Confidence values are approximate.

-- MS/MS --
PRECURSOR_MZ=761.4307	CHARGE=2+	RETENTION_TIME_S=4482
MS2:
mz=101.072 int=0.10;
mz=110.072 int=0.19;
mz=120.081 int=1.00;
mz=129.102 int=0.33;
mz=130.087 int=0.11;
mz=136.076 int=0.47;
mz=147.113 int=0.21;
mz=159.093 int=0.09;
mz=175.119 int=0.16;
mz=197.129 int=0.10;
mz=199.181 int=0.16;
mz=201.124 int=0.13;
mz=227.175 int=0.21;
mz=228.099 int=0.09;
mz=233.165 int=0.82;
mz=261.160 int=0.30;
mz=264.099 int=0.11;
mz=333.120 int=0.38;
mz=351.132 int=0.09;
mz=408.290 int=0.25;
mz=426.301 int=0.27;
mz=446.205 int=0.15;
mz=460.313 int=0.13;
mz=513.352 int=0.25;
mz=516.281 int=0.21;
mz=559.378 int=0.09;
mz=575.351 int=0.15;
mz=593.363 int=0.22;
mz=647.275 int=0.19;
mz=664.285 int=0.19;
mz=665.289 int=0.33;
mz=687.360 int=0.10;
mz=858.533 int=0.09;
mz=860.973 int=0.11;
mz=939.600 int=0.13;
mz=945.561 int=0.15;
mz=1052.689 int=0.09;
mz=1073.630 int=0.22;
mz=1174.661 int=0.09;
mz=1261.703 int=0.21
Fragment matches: 147.113: y1+ | 460.313: y4+ | 559.378: y5+ | 858.533: y8+ | 945.561: y9+ | 1073.630: y11+ | 1174.661: y12+ | 1261.703: y13+ | 261.160: b2+ | 129.102: y1-H2O+ | 130.087: y1-NH3+ | 233.165: a2+ | 120.081: F immonium
Proposed peptides:
1. FLSTGASDAIVTVLK	99%
PTMs: none | Precursor mass error: +1.2 ppm | Organism: Homo sapiens | Measured neutral mass: 1520.847 Da

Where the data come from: The sample material stems from Homo sapiens. Recorded for this sample: material: liver tissue; method: LC-MS/MS, Q Exactive HF. The fragments were produced by HCD.